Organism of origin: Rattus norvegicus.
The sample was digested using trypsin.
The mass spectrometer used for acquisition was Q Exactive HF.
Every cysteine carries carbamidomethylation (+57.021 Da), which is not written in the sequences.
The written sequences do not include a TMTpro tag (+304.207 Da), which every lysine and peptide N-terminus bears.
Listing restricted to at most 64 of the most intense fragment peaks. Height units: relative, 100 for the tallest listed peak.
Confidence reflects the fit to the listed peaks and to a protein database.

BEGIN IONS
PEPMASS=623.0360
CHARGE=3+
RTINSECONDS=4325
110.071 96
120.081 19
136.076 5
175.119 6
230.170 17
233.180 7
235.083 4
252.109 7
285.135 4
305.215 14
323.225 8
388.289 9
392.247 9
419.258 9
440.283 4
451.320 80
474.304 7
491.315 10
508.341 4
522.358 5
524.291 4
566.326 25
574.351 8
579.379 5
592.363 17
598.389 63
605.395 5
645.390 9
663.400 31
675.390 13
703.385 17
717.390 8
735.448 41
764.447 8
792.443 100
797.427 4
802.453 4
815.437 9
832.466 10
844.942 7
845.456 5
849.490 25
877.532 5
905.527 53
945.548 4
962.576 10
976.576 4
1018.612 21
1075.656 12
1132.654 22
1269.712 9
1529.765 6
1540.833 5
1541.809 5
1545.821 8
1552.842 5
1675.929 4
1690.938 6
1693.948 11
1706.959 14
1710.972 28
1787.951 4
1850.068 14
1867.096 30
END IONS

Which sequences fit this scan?
SVTAELLNHFK
Conf.: 99%
Close rivals: none in contention

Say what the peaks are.
451.32 y1+, 598.39 y2+, 735.45 y3+, 849.49 y4+, 962.58 y5+, 1075.66 y6+, 392.25 b1+, 491.32 b2+, 592.36 b3+, 663.40 b4+, 792.44 b5+, 905.53 b6+, 1018.61 b7+, 1132.65 b8+, 1269.71 b9+, 832.47 y4-NH3+, 945.55 y5-NH3+, 574.35 b3-H2O+, 645.39 b4-H2O+, 764.45 a5+, 877.53 a6+, 1867.10 prec+, 252.11 int NH, 285.14 int HF, 110.07 immonium H, 120.08 immonium F, 305.22 whole tag

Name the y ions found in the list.
y1, y2, y3, y4, y5 and y6.

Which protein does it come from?
Ethanolamine-phosphate cytidylyltransferase (Pcyt2, O88637), residues 309 to 319.